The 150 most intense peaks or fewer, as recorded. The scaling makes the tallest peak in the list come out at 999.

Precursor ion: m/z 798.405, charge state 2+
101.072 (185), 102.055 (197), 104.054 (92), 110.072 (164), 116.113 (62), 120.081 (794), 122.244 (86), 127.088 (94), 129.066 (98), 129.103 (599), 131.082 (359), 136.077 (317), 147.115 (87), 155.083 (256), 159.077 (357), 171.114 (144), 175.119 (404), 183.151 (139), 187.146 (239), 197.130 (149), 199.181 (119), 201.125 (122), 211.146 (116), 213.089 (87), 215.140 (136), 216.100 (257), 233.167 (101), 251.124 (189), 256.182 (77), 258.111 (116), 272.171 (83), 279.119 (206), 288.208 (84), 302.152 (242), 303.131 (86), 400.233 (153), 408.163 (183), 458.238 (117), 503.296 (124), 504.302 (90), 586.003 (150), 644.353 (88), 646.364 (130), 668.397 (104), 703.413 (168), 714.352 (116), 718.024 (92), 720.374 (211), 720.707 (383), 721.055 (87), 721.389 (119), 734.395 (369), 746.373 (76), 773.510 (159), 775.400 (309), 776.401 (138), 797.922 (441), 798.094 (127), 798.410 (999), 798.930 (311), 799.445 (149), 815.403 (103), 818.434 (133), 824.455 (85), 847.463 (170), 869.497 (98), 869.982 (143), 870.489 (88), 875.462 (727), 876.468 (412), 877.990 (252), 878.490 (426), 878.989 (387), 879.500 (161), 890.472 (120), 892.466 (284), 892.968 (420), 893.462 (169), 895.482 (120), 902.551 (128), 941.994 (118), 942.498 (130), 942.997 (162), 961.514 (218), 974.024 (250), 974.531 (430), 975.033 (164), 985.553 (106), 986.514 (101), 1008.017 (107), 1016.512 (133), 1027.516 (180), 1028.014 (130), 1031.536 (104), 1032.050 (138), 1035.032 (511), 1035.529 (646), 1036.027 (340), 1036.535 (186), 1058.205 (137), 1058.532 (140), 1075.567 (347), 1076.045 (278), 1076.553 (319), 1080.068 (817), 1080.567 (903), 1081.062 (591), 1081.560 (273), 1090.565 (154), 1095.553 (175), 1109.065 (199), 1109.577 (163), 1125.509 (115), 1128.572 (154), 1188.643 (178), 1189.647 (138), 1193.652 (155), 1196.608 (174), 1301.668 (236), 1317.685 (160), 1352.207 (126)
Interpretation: MFELNNITEMVVR [almost certain, 99%]
PTMs: none
Chemical formula: C69H114N18O21S2
Calculated monoisotopic mass: 1594.7847 Da
Matched intensity: 14%
Backbone bonds with an ion: 7 of 12
Measured neutral mass: 1594.795 Da
Explained peaks: 175.119 is y1 | 734.395 is y6 | 847.463 is y7 | 961.514 is y8 | 1075.567 is y9 | 1188.643 is y10 | 1317.685 is y11 | 279.119 is b2 | 408.163 is b3 | 1058.532 is y9-NH3 | 251.124 is a2 | 102.055 is Imm-E | 104.054 is Imm-M | 120.081 is Imm-F | 1189.647 is y10 M+1
Probably mixed in: AVILAHYYQRPEVQDVADFVGDSLQLSR (4+), giving 171.114 is b2 | 503.296 is y4 | 703.413 is y6 | 818.434 is y7 | 875.462 is y8 | 974.531 is y9

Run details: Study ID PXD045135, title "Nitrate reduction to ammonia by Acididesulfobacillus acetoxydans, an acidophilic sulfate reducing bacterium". Taxon: Acididesulfobacillus acetoxydans. Conditions of this sample: strain: DSM 29876; material: cells; medium: anoxic basal medium with glycerol and yeast extract; time: mid-exponential phase; treatment: nitrate as electron acceptor (20 mM nitrate). The protease used was trypsin. The peptide ions were fragmented by HCD; the mass spectrometer was Orbitrap Exploris 480.